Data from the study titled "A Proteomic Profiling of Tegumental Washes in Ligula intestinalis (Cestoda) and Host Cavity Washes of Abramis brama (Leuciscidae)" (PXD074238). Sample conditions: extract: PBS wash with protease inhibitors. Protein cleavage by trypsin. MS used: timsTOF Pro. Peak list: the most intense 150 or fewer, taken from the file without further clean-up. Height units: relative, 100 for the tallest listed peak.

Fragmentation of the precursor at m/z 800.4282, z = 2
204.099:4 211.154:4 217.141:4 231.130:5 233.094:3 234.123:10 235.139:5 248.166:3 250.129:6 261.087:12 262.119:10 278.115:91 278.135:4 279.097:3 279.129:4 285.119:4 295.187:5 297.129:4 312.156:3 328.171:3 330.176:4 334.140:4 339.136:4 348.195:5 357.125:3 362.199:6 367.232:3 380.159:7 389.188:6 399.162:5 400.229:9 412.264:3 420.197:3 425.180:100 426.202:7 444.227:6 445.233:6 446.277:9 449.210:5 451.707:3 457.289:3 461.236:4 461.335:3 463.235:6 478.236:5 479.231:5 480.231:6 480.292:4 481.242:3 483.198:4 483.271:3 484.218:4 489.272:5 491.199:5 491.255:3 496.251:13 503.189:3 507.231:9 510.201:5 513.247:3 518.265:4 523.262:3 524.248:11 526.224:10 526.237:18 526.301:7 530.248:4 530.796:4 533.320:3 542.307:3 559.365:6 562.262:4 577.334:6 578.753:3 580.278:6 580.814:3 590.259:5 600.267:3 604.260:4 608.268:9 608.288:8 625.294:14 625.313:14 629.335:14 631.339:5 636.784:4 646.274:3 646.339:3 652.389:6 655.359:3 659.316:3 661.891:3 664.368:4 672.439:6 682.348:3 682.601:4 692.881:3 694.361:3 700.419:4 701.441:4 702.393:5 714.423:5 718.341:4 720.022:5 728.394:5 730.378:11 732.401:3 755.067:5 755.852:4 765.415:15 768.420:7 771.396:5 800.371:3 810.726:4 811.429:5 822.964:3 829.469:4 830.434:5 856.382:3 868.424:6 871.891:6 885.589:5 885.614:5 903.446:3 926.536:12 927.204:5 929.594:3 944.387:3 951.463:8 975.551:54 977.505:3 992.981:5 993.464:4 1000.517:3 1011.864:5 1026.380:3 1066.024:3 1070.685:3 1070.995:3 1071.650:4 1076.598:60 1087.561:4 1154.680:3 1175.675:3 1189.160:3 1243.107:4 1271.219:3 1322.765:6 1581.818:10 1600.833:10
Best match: YNFVTPLTSMVVTK
Assignment confidence: 99%
Chemical formula: C74H118N16O21S | Monoisotopic mass: 1598.8378 Da | Precursor mass error: +2.5 ppm | Cleavages seen: 7 of 13 | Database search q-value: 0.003 | Neutral mass: 1598.842 Da
Peaks accounted for:
234.12,NF-CO internal
261.09,b2-NH3+
262.12,NF internal
278.12,b2+
425.18,b3+
496.25,a4+
524.25,b4+
577.33,y5+
608.27,b5-NH3+
625.29,b5+
629.34,PLTSMV internal
664.37,y6+
765.42,y7+
975.55,y9+
1076.60,y10+
1175.68,y11+